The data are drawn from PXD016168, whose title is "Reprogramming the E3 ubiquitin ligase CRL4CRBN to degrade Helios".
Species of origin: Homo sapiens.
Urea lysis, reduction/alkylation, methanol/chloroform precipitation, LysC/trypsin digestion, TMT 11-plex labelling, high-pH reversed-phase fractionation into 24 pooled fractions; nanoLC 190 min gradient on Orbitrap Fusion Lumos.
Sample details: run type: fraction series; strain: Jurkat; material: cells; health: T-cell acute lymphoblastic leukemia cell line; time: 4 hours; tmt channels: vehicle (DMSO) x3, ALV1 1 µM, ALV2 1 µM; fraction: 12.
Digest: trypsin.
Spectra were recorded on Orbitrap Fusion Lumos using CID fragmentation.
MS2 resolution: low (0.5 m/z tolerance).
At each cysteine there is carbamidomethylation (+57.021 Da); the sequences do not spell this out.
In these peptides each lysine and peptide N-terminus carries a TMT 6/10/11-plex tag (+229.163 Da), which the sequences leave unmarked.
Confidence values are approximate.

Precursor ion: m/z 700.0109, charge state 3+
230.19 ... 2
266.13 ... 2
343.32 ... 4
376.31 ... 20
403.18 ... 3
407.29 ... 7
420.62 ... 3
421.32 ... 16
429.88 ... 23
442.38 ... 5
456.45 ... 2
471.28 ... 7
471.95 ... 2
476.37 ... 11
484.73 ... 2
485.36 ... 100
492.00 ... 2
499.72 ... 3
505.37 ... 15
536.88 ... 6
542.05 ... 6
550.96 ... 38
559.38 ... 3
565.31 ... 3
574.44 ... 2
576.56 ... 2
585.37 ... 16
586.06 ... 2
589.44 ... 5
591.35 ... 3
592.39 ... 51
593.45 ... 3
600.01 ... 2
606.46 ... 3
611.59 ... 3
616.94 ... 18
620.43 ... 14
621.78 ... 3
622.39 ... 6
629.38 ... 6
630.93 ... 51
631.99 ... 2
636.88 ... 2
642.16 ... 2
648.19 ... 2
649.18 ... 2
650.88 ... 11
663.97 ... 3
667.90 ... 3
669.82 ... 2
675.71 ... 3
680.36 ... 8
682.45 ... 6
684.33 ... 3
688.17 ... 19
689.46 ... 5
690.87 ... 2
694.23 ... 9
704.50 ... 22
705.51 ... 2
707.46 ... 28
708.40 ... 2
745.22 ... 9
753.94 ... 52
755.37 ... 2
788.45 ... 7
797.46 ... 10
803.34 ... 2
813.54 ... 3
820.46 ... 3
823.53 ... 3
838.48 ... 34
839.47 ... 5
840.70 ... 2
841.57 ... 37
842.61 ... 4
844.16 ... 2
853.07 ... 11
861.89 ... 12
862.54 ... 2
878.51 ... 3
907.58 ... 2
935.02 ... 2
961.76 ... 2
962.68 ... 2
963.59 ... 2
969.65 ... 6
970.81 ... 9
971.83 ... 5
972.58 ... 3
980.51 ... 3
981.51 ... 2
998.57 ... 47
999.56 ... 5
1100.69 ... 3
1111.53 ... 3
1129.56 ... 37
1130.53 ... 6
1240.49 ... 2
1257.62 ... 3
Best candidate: LVFDHQMCMDSEK, probability 0.99
Modifications: only the fixed ones
Elemental formula: C84[13C]8H146N20[15N]2O27S3
Calculated mass: 2097.0099 Da
Precursor error: +0.5 ppm
Backbone bonds with an ion: 12 of 12
Order taken from the database: none
Interpreted peaks: {"376.31": "y1 +K", "505.37": "y2 +E", "592.39": "y3 +S", "707.46": "y4 +D", "838.48": "y5 +M", "998.57": "y6 +C", "1129.56": "y7 +M", "565.31": "y7^2", "1257.62": "y8 +Q", "629.38": "y8^2", "755.37": "y10^2 +DH", "878.51": "y12^2 +VF", "343.32": "b1 +L", "442.38": "b2 +V", "589.44": "b3 +F", "704.50": "b4 +D", "841.57": "b5 +H", "421.32": "b5^2", "969.65": "b6 +Q", "485.36": "b6^2", "1100.69": "b7 +M", "550.96": "b7^2", "630.93": "b8^2 +C", "753.94": "b10^2 +MD", "797.46": "b11^2 +S", "861.89": "b12^2 +E", "574.44": "y3-H2O", "980.51": "y6-H2O", "1111.53": "y7-H2O", "620.43": "y8-H2O^2", "823.53": "b5-H2O", "476.37": "b6-H2O^2", "853.07": "b12-H2O^2", "745.22": "b10-H2O^2 or b10-NH3^2", "694.23": "p-H2O^3", "593.45": "y3+i", "705.51": "b4+i", "708.40": "y4+i", "839.47": "y5+i", "842.61": "b5+i", "999.56": "y6+i", "1130.53": "y7+i"}